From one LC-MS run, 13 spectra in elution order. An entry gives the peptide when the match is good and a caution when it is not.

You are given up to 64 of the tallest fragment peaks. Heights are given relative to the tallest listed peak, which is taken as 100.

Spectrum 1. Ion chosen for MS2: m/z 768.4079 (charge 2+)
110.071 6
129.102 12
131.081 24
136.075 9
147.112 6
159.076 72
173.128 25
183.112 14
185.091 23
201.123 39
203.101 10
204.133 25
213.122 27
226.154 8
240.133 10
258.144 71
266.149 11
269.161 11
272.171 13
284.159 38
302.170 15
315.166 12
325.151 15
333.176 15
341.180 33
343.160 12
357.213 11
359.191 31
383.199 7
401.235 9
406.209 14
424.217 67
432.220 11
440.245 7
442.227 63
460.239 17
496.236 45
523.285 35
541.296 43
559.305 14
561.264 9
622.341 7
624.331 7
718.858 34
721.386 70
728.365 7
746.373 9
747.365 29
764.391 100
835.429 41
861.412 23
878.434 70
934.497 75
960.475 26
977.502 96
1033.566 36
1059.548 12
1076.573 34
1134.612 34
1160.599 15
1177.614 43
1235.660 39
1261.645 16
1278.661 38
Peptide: SAVTTVVNPK[Carbamyl]YEGK
Reliability: 0.85
Not ruled out: other, 0.15
Elemental formula: C67H110N18O23; Monoisotopic mass: 1534.7991 Da; Precursor mass error: +1.4 ppm; Cleavages seen: 11 of 13; Measured neutral mass: 1534.801 Da; Residues the ladder does not order: S1-A2, P9-K10
Fragment ions:
110.071 6 ?
129.102 12 y1-H2O
131.081 24 a2
136.075 9 immonium Y
147.112 6 y1
159.076 72 b2
173.128 25 VT-CO internal
183.112 14 VT-H2O internal
185.091 23 TT-H2O internal
201.123 39 VT internal
203.101 10 TT internal
204.133 25 y2
213.122 27 ?
226.154 8 ?
240.133 10 b3-H2O
258.144 71 b3
266.149 11 ?
269.161 11 PK[Carbamyl] internal
272.171 13 ?
284.159 38 VTT-H2O internal
302.170 15 VTT internal
315.166 12 y3-H2O
325.151 15 ?
333.176 15 y3
341.180 33 b4-H2O
343.160 12 ?
357.213 11 ?
359.191 31 b4
383.199 7 ?
401.235 9 VTTV internal
406.209 14 ?
424.217 67 ?
432.220 11 PK[Carbamyl]Y internal
440.245 7 ?
442.227 63 b5-H2O
460.239 17 b5
496.236 45 y4
523.285 35 ?
541.296 43 b6-H2O
559.305 14 b6
561.264 9 PK[Carbamyl]YE internal
622.341 7 ?
624.331 7 ?
718.858 34 ?
721.386 70 ?
728.365 7 ?
746.373 9 y6-H2O
747.365 29 y6-NH3
764.391 100 y6
835.429 41 ?
861.412 23 y7-NH3
878.434 70 y7
934.497 75 ?
960.475 26 y8-NH3
977.502 96 y8
1033.566 36 ?
1059.548 12 y9-NH3
1076.573 34 y9
1134.612 34 ?
1160.599 15 y10-NH3
1177.614 43 y10
1235.660 39 ?
1261.645 16 y11-NH3
1278.661 38 y11

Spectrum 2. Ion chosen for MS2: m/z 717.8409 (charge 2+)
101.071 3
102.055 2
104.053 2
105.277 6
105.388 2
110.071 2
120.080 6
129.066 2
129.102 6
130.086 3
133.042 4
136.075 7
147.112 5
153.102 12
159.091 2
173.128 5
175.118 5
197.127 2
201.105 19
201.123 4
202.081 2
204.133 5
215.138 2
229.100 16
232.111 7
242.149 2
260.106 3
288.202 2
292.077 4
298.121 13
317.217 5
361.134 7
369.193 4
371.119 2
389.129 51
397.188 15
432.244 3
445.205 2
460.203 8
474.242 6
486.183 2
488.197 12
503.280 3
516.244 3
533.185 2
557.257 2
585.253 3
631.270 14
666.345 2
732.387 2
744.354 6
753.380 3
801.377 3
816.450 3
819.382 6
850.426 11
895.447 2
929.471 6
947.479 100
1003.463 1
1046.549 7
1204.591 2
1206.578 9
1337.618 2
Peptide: PMC[Carbamidomethyl]VPPSYADLGK
Reliability: 0.85
Not ruled out: other, 0.15
Elemental formula: C63H99N15O19S2; Monoisotopic mass: 1433.6683 Da; Precursor mass error: -0.7 ppm; Cleavages seen: 12 of 12; Measured neutral mass: 1433.667 Da; Residues the ladder does not order: none
Fragment ions:
101.071 3 ?
102.055 2 ?
104.053 2 immonium M
105.277 6 ?
105.388 2 ?
110.071 2 ?
120.080 6 ?
129.066 2 ?
129.102 6 y1-H2O
130.086 3 y1-NH3
133.042 4 immonium C(cam)
136.075 7 immonium Y
147.112 5 y1
153.102 12 ?
159.091 2 ?
173.128 5 ?
175.118 5 ?
197.127 2 VP internal
201.105 19 a2
201.123 4 ?
202.081 2 ?
204.133 5 y2
215.138 2 ?
229.100 16 b2
232.111 7 C[Carbamidomethyl]V-CO internal
242.149 2 ?
260.106 3 C[Carbamidomethyl]V internal
288.202 2 ?
292.077 4 MC[Carbamidomethyl] internal
298.121 13 ?
317.217 5 y3
361.134 7 a3
369.193 4 ?
371.119 2 b3-H2O
389.129 51 b3
397.188 15 ?
432.244 3 y4
445.205 2 PPSY internal
460.203 8 a4
474.242 6 y9++
486.183 2 ?
488.197 12 b4
503.280 3 y5
516.244 3 PPSYA internal
533.185 2 ?
557.257 2 a5
585.253 3 b5
631.270 14 PPSYAD internal
666.345 2 y6
732.387 2 ?
744.354 6 ?
753.380 3 y7
801.377 3 ?
816.450 3 ?
819.382 6 ?
850.426 11 y8
895.447 2 ?
929.471 6 y9-H2O
947.479 100 y9
1003.463 1 ?
1046.549 7 y10
1204.591 2 ?
1206.578 9 y11
1337.618 2 y12

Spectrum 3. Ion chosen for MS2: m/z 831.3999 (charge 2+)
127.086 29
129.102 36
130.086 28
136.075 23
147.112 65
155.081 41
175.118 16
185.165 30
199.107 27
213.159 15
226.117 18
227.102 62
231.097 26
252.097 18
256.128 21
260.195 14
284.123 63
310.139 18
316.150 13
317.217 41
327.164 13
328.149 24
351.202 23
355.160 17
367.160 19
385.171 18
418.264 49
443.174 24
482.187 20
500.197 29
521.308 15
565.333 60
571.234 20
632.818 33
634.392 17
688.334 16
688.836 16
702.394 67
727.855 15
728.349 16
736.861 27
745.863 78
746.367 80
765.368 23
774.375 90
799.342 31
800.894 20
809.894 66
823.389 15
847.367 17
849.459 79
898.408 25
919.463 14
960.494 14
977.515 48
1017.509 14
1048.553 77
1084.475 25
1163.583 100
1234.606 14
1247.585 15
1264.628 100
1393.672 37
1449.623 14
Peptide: [Carbamyl]-AGPETDAQFHFTGIK
Reliability: 0.90
Elemental formula: C74H108N20O24; Monoisotopic mass: 1660.7845 Da; Precursor mass error: +0.4 ppm; Cleavages seen: 14 of 14; Measured neutral mass: 1660.785 Da; Residues the ladder does not order: none
Fragment ions:
127.086 29 GP-CO internal
129.102 36 y1-H2O
130.086 28 y1-NH3
136.075 23 ?
147.112 65 y1
155.081 41 GP internal
175.118 16 ?
185.165 30 ?
199.107 27 PE-CO internal
213.159 15 ?
226.117 18 ?
227.102 62 PE internal
231.097 26 ET internal
252.097 18 ?
256.128 21 ?
260.195 14 y2
284.123 63 GPE internal
310.139 18 PET-H2O internal
316.150 13 ?
317.217 41 y3
327.164 13 ?
328.149 24 PET internal
351.202 23 ?
355.160 17 ?
367.160 19 ?
385.171 18 GPET internal
418.264 49 y4
443.174 24 PETD internal
482.187 20 ?
500.197 29 ?
521.308 15 ?
565.333 60 y5
571.234 20 ?
632.818 33 y11++
634.392 17 ?
688.334 16 y12-H2O++
688.836 16 y12-H2O++ iso1
702.394 67 y6
727.855 15 ?
728.349 16 ?
736.861 27 y13-H2O++
745.863 78 y13++
746.367 80 y13++ iso1
765.368 23 y14-H2O++
774.375 90 y14++
799.342 31 ?
800.894 20 ?
809.894 66 ?
823.389 15 ?
847.367 17 ?
849.459 79 y7
898.408 25 ?
919.463 14 ?
960.494 14 y8-NH3
977.515 48 y8
1017.509 14 ?
1048.553 77 y9
1084.475 25 ?
1163.583 100 y10
1234.606 14 ?
1247.585 15 ?
1264.628 100 y11
1393.672 37 y12
1449.623 14 ?

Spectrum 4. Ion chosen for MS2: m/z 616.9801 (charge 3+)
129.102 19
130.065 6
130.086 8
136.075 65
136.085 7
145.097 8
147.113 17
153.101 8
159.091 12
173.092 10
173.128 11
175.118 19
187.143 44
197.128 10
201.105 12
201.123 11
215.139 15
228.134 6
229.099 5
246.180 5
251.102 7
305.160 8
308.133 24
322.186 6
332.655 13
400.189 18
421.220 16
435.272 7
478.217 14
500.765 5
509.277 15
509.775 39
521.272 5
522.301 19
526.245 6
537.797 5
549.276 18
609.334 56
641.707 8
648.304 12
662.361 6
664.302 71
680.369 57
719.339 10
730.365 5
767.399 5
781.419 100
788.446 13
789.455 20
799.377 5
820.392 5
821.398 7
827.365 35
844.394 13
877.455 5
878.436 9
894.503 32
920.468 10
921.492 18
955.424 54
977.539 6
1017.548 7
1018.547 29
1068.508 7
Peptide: [Delta:H(2)C(2)]-SGHIQDYQITASSIFR
Reliability: 0.70
Not ruled out: other, 0.30
Measured neutral mass: 1847.918 Da
Fragment ions:
129.102 19 ?
130.065 6 ?
130.086 8 ?
136.075 65 immonium Y
136.085 7 ?
145.097 8 TA-CO internal
147.113 17 ?
153.101 8 ?
159.091 12 ?
173.092 10 TA internal
173.128 11 SI-CO internal
175.118 19 y1
187.143 44 IT-CO internal
197.128 10 IT-H2O internal
201.105 12 ?
201.123 11 SI internal
215.139 15 IT internal
228.134 6 ?
229.099 5 ?
246.180 5 ?
251.102 7 ?
305.160 8 y2-NH3
308.133 24 b3
322.186 6 y2
332.655 13 b6++
400.189 18 ?
421.220 16 b4
435.272 7 y3
478.217 14 b8++
500.765 5 ?
509.277 15 ?
509.775 39 ?
521.272 5 ?
522.301 19 y4
526.245 6 b9-NH3++
537.797 5 ?
549.276 18 b5
609.334 56 y5
641.707 8 ?
648.304 12 ?
662.361 6 y6-H2O
664.302 71 b6
680.369 57 y6
719.339 10 ?
730.365 5 ?
767.399 5 ?
781.419 100 y7
788.446 13 ?
789.455 20 ?
799.377 5 ?
820.392 5 ?
821.398 7 ?
827.365 35 b7
844.394 13 ?
877.455 5 ?
878.436 9 ?
894.503 32 y8
920.468 10 ?
921.492 18 ?
955.424 54 b8
977.539 6 ?
1017.548 7 ?
1018.547 29 ?
1068.508 7 b9

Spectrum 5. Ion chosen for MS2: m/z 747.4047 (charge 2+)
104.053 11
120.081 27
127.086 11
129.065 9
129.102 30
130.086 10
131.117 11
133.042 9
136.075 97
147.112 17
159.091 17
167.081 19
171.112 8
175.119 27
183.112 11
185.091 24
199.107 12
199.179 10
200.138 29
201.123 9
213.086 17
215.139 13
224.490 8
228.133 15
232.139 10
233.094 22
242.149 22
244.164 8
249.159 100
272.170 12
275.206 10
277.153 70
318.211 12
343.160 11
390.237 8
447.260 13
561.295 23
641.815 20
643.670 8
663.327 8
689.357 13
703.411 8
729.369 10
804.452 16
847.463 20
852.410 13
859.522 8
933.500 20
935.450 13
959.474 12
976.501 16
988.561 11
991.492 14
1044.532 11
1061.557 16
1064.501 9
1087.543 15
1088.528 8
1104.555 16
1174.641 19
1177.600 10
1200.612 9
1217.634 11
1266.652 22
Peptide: YLLQETWLEK[Carbamyl]K
Reliability: 0.85
Not ruled out: other, 0.15
Elemental formula: C70H108N16O20; Monoisotopic mass: 1492.7926 Da; Precursor mass error: +1.5 ppm; Cleavages seen: 7 of 10; Measured neutral mass: 1492.795 Da; Residues the ladder does not order: Y1-L2, T6-L8
Fragment ions:
104.053 11 ?
120.081 27 ?
127.086 11 ?
129.065 9 ?
129.102 30 y1-H2O
130.086 10 y1-NH3
131.117 11 ?
133.042 9 ?
136.075 97 immonium Y
147.112 17 y1
159.091 17 immonium W
167.081 19 ?
171.112 8 ?
175.119 27 ?
183.112 11 ?
185.091 24 ?
199.107 12 ?
199.179 10 ?
200.138 29 ?
201.123 9 ?
213.086 17 ?
215.139 13 ?
224.490 8 ?
228.133 15 ?
232.139 10 ?
233.094 22 ?
242.149 22 ?
244.164 8 ?
249.159 100 a2
272.170 12 ?
275.206 10 ?
277.153 70 b2
318.211 12 y2
343.160 11 ?
390.237 8 b3
447.260 13 y3
561.295 23 ?
641.815 20 ?
643.670 8 ?
663.327 8 ?
689.357 13 ?
703.411 8 ?
729.369 10 ?
804.452 16 ?
847.463 20 y6
852.410 13 ?
859.522 8 ?
933.500 20 ?
935.450 13 ?
959.474 12 y7-NH3
976.501 16 y7
988.561 11 ?
991.492 14 ?
1044.532 11 ?
1061.557 16 ?
1064.501 9 ?
1087.543 15 y8-NH3
1088.528 8 ?
1104.555 16 y8
1174.641 19 ?
1177.600 10 ?
1200.612 9 y9-NH3
1217.634 11 y9
1266.652 22 ?

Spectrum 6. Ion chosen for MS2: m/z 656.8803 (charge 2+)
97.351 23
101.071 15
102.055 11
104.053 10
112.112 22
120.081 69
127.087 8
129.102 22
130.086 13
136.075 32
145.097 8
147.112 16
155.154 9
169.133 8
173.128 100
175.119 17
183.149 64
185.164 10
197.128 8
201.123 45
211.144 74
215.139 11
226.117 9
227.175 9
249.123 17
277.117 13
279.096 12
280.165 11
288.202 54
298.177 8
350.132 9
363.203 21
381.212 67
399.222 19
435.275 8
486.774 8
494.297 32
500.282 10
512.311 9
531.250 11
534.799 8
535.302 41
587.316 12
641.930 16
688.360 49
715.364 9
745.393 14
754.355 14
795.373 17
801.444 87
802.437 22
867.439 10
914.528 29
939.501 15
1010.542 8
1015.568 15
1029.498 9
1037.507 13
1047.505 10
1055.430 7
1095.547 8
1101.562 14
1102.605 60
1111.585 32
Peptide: [Delta:H(2)C(2)]-IASTILTSPDLR
Reliability: 0.85
Not ruled out: other, 0.15
Monoisotopic mass: 1311.7398 Da; Precursor mass error: +4.7 ppm; Cleavages seen: 9 of 11; Measured neutral mass: 1311.746 Da; Residues the ladder does not order: I1-A2, P9-D10
Fragment ions:
97.351 23 ?
101.071 15 ?
102.055 11 ?
104.053 10 ?
112.112 22 a1
120.081 69 ?
127.087 8 ?
129.102 22 ?
130.086 13 ?
136.075 32 ?
145.097 8 ?
147.112 16 ?
155.154 9 ?
169.133 8 ?
173.128 100 ?
175.119 17 y1
183.149 64 a2
185.164 10 ?
197.128 8 TI-H2O internal
201.123 45 ?
211.144 74 b2
215.139 11 TI internal
226.117 9 ?
227.175 9 IL internal
249.123 17 ?
277.117 13 ?
279.096 12 ?
280.165 11 b3-H2O
288.202 54 y2
298.177 8 b3
350.132 9 ?
363.203 21 ?
381.212 67 b4-H2O
399.222 19 b4
435.275 8 ?
486.774 8 ?
494.297 32 b5-H2O
500.282 10 y4
512.311 9 b5
531.250 11 ?
534.799 8 ?
535.302 41 ?
587.316 12 y5
641.930 16 ?
688.360 49 y6
715.364 9 ?
745.393 14 ?
754.355 14 ?
795.373 17 ?
801.444 87 y7
802.437 22 ?
867.439 10 ?
914.528 29 y8
939.501 15 ?
1010.542 8 ?
1015.568 15 y9
1029.498 9 ?
1037.507 13 ?
1047.505 10 ?
1055.430 7 ?
1095.547 8 ?
1101.562 14 ?
1102.605 60 y10
1111.585 32 ?

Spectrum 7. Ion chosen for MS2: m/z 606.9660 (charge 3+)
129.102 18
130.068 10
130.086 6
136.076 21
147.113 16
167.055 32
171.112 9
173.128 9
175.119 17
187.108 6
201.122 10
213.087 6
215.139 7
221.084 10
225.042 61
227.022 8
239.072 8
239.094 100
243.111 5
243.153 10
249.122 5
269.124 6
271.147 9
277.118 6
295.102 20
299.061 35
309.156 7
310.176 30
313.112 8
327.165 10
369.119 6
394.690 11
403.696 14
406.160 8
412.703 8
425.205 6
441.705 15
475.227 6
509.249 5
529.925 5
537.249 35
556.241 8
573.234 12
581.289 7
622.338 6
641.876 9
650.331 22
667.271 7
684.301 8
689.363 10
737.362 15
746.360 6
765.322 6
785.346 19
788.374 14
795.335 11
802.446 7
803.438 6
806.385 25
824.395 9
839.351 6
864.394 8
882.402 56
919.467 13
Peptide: [Delta:H(2)C(2)]-MLEHLSSLPTQMDYK
Reliability: 0.85
Not ruled out: other, 0.15
Monoisotopic mass: 1817.8692 Da; Precursor mass error: +3.8 ppm; Cleavages seen: 12 of 14; Measured neutral mass: 1817.876 Da; Residues the ladder does not order: M1-L2, E3-H4
Fragment ions:
129.102 18 y1-H2O
130.068 10 a1
130.086 6 y1-NH3
136.076 21 immonium Y
147.113 16 y1
167.055 32 ?
171.112 9 ?
173.128 9 LS-CO internal
175.119 17 ?
187.108 6 ?
201.122 10 LS internal
213.087 6 ?
215.139 7 ?
221.084 10 ?
225.042 61 ?
227.022 8 ?
239.072 8 ?
239.094 100 ?
243.111 5 ?
243.153 10 a2
249.122 5 ?
269.124 6 b4++
271.147 9 b2
277.118 6 ?
295.102 20 ?
299.061 35 ?
309.156 7 PTQ-H2O internal
310.176 30 y2
313.112 8 ?
327.165 10 PTQ internal
369.119 6 ?
394.690 11 ?
403.696 14 b7-H2O++
406.160 8 ?
412.703 8 b7++
425.205 6 y3
441.705 15 y7++
475.227 6 ?
509.249 5 ?
529.925 5 ?
537.249 35 b4
556.241 8 y4
573.234 12 PTQMD internal
581.289 7 ?
622.338 6 a5
641.876 9 ?
650.331 22 b5
667.271 7 y5-NH3
684.301 8 y5
689.363 10 ?
737.362 15 b6
746.360 6 ?
765.322 6 ?
785.346 19 y6
788.374 14 ?
795.335 11 ?
802.446 7 ?
803.438 6 ?
806.385 25 b7-H2O
824.395 9 b7
839.351 6 ?
864.394 8 y7-H2O
882.402 56 y7
919.467 13 b8-H2O

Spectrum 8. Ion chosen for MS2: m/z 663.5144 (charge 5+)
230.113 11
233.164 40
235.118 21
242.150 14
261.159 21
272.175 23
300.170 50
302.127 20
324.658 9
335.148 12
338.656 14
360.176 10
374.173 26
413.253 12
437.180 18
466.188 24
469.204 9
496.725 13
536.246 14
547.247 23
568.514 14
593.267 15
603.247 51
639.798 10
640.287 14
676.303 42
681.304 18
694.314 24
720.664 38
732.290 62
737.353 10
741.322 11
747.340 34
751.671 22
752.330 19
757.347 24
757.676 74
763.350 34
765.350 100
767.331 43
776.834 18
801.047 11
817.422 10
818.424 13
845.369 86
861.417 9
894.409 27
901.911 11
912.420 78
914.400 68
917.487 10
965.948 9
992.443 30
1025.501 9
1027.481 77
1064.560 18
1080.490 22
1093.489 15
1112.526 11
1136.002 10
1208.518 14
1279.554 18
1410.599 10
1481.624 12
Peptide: unassigned
Measured neutral mass: 3312.536 Da

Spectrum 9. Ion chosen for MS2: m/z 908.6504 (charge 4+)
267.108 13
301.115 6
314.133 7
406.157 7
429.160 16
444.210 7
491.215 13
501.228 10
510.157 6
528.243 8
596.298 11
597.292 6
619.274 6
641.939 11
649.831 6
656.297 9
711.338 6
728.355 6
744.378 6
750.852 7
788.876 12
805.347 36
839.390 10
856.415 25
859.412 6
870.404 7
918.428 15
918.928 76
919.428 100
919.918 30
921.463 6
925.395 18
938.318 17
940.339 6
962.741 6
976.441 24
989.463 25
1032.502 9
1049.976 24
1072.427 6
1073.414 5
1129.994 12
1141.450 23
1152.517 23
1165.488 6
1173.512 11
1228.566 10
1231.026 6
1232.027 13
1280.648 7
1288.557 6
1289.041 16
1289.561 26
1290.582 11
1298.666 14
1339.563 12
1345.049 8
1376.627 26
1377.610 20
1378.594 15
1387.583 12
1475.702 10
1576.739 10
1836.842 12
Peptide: TVDQGLNQPTDDSC[Carbamidomethyl]FDPYTVSHYAIGEEWER picked at isotope +2
Reliability: 0.99
Elemental formula: C157H225N41O57S; Monoisotopic mass: 3628.5689 Da; Cleavages seen: 20 of 30; Measured neutral mass: 3630.572 Da (M+2 peak); Residues the ladder does not order: T1-Q4, L6-N7, P9-T10, S21-H22, G26-E27, E28-R31
Fragment ions:
267.108 13 ?
301.115 6 DQG internal
314.133 7 PTD internal
406.157 7 ?
429.160 16 PTDD internal
444.210 7 b4
491.215 13 ?
501.228 10 b5
510.157 6 ?
528.243 8 ?
596.298 11 b6-H2O
597.292 6 b6-NH3
619.274 6 y4
641.939 11 ?
649.831 6 ?
656.297 9 ?
711.338 6 b7-NH3
728.355 6 b7
744.378 6 ?
750.852 7 ?
788.876 12 y13++
805.347 36 y6
839.390 10 b8-NH3
856.415 25 b8
859.412 6 ?
870.404 7 y14++
918.428 15 y7
918.928 76 y15++
919.428 100 y15++ iso1
919.918 30 ?
921.463 6 ?
925.395 18 y23+++
938.318 17 ?
940.339 6 ?
962.741 6 ?
976.441 24 y16++
989.463 25 y8
1032.502 9 ?
1049.976 24 y17++
1072.427 6 ?
1073.414 5 ?
1129.994 12 y18++
1141.450 23 ?
1152.517 23 y9
1165.488 6 ?
1173.512 11 y19++
1228.566 10 ?
1231.026 6 y20++
1232.027 13 ?
1280.648 7 ?
1288.557 6 y21++
1289.041 16 ?
1289.561 26 ?
1290.582 11 ?
1298.666 14 ?
1339.563 12 ?
1345.049 8 ?
1376.627 26 y11
1377.610 20 ?
1378.594 15 y23-H2O++
1387.583 12 y23++
1475.702 10 y12
1576.739 10 y13
1836.842 12 y15

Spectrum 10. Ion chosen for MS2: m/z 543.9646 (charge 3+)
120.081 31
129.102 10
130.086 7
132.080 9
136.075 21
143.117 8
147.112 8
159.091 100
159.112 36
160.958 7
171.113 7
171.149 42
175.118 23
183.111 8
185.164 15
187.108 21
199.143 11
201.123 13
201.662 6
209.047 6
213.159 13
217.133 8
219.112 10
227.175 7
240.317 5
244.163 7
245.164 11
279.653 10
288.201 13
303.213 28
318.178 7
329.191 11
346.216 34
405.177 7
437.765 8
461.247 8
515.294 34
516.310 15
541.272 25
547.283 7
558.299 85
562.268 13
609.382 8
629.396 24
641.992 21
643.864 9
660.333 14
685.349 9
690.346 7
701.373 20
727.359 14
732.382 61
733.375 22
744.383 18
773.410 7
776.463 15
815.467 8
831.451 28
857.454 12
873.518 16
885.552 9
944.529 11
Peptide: VVFAADGILWPDK[Carbamyl]R
Reliability: 0.90
Elemental formula: C76H116N20O20; Monoisotopic mass: 1628.8675 Da; Precursor mass error: +2.8 ppm; Cleavages seen: 8 of 13; Measured neutral mass: 1628.872 Da; Residues the ladder does not order: A4-G7, D12-K13
Fragment ions:
120.081 31 immonium F
129.102 10 ?
130.086 7 ?
132.080 9 ?
136.075 21 ?
143.117 8 GI-CO internal
147.112 8 ?
159.091 100 immonium W
159.112 36 ?
160.958 7 ?
171.113 7 GI internal
171.149 42 a2
175.118 23 y1
183.111 8 ?
185.164 15 ?
187.108 21 ?
199.143 11 b2
201.123 13 ?
201.662 6 ?
209.047 6 ?
213.159 13 ?
217.133 8 ?
219.112 10 FA internal
227.175 7 IL internal
240.317 5 ?
244.163 7 ?
245.164 11 ?
279.653 10 y4++
288.201 13 ?
303.213 28 ?
318.178 7 VFA internal
329.191 11 y2-NH3
346.216 34 b3
405.177 7 FAAD internal
437.765 8 ?
461.247 8 y3
515.294 34 ?
516.310 15 ?
541.272 25 y4-NH3
547.283 7 ?
558.299 85 y4
562.268 13 ?
609.382 8 ?
629.396 24 ?
641.992 21 ?
643.864 9 ?
660.333 14 b7
685.349 9 ?
690.346 7 ?
701.373 20 ?
727.359 14 y5-NH3
732.382 61 ?
733.375 22 ?
744.383 18 y5
773.410 7 b8
776.463 15 ?
815.467 8 ?
831.451 28 ?
857.454 12 y6
873.518 16 ?
885.552 9 ?
944.529 11 ?

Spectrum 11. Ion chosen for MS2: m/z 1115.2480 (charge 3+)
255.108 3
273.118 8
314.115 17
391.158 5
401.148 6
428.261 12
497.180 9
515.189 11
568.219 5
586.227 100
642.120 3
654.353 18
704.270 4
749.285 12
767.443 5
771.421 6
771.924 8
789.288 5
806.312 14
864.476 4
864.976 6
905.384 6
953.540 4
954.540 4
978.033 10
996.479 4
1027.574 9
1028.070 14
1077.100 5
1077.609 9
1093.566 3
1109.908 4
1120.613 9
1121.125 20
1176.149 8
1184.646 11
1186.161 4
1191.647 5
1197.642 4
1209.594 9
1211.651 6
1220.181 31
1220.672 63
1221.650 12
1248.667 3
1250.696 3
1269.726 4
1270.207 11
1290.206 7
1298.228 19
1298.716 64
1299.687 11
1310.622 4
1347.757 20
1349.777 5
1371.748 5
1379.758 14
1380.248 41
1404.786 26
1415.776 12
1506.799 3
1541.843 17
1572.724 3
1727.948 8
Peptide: C[Pyro-carbamidomethyl]VASNAYGVAQSVVNLSVHGPPTVSVLPEGPVR
Reliability: 0.70
Not ruled out: other, 0.30
Measured neutral mass: 3342.722 Da
Fragment ions:
255.108 3 ASN-H2O internal
273.118 8 ASN internal
314.115 17 b3
391.158 5 ?
401.148 6 b4
428.261 12 y4
497.180 9 b5-H2O
515.189 11 b5
568.219 5 b6-H2O
586.227 100 b6
642.120 3 ?
654.353 18 y6
704.270 4 ?
749.285 12 b7
767.443 5 y7
771.421 6 y15++
771.924 8 y15++ iso1
789.288 5 b8-NH3
806.312 14 b8
864.476 4 y17++
864.976 6 y17++ iso1
905.384 6 b9
953.540 4 y9
954.540 4 y9 iso1
978.033 10 y19++
996.479 4 ?
1027.574 9 y20++
1028.070 14 y20++ iso1
1077.100 5 y21++
1077.609 9 y21++ iso1
1093.566 3 ?
1109.908 4 ?
1120.613 9 y22++
1121.125 20 ?
1176.149 8 y23-NH3++
1184.646 11 y23++
1186.161 4 ?
1191.647 5 ?
1197.642 4 ?
1209.594 9 ?
1211.651 6 y24-NH3++
1220.181 31 y24++
1220.672 63 ?
1221.650 12 ?
1248.667 3 ?
1250.696 3 y12
1269.726 4 y25++
1270.207 11 ?
1290.206 7 ?
1298.228 19 y26++
1298.716 64 ?
1299.687 11 ?
1310.622 4 ?
1347.757 20 y13
1349.777 5 ?
1371.748 5 ?
1379.758 14 y27++
1380.248 41 y27++ iso1
1404.786 26 y14
1415.776 12 ?
1506.799 3 y30-H2O++
1541.843 17 y15
1572.724 3 ?
1727.948 8 y17

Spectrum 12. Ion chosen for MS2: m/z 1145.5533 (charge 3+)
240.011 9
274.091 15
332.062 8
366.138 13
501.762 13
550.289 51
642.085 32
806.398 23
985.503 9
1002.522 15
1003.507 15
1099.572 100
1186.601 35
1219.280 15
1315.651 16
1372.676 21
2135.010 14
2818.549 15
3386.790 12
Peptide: DLFSQTLYTVDVSAIYDEGESPPVTAQETTR picked at isotope +2
Reliability: 0.60
Not ruled out: other, 0.40
Measured neutral mass: 3433.638 Da (M+2 peak)
Fragment ions:
240.011 9 ?
274.091 15 ?
332.062 8 ?
366.138 13 ?
501.762 13 y9++
550.289 51 y10++
642.085 32 ?
806.398 23 y7
985.503 9 y9-NH3
1002.522 15 y9
1003.507 15 ?
1099.572 100 y10
1186.601 35 y11
1219.280 15 ?
1315.651 16 y12
1372.676 21 y13
2135.010 14 ?
2818.549 15 ?
3386.790 12 ?

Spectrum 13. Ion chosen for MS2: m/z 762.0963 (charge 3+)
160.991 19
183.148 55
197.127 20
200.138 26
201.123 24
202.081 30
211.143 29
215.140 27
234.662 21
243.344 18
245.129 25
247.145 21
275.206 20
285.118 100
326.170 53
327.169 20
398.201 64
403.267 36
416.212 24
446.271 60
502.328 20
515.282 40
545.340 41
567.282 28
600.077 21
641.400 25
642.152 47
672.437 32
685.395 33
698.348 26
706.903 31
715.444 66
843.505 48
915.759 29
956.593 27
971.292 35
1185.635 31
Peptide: NSTIVFPLPIDMLQGIVGAK[Carbamyl]K
Reliability: 0.30
Not ruled out: NSTIVFPLPIDMLQGIVGAKK[Carbamyl], 0.05; other, 0.65
Measured neutral mass: 2283.267 Da
Fragment ions under the best match:
160.991 19 ?
183.148 55 PL-CO internal
197.127 20 TI-H2O internal
200.138 26 ?
201.123 24 ?
202.081 30 b2
211.143 29 PL internal
215.140 27 TI internal
234.662 21 ?
243.344 18 ?
245.129 25 FP internal
247.145 21 VF internal
275.206 20 ?
285.118 100 b3-H2O
326.170 53 PID internal
327.169 20 ?
398.201 64 b4-H2O
403.267 36 ?
416.212 24 b4
446.271 60 y4
502.328 20 ?
515.282 40 b5
545.340 41 y5
567.282 28 ?
600.077 21 ?
641.400 25 y6-NH3
642.152 47 ?
672.437 32 ?
685.395 33 ?
698.348 26 ?
706.903 31 y13++
715.444 66 y7
843.505 48 y8
915.759 29 ?
956.593 27 y9
971.292 35 ?
1185.635 31 y11-NH3

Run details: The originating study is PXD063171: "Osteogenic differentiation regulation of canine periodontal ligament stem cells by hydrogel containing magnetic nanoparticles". Sample species: Canis lupus lupus. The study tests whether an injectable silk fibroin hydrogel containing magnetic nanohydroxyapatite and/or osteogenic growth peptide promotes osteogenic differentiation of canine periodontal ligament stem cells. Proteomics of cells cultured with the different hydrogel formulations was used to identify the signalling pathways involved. Conditions of this sample: material: periodontal ligament stem cells. Digest: trypsin. MS/MS acquired on Q Exactive.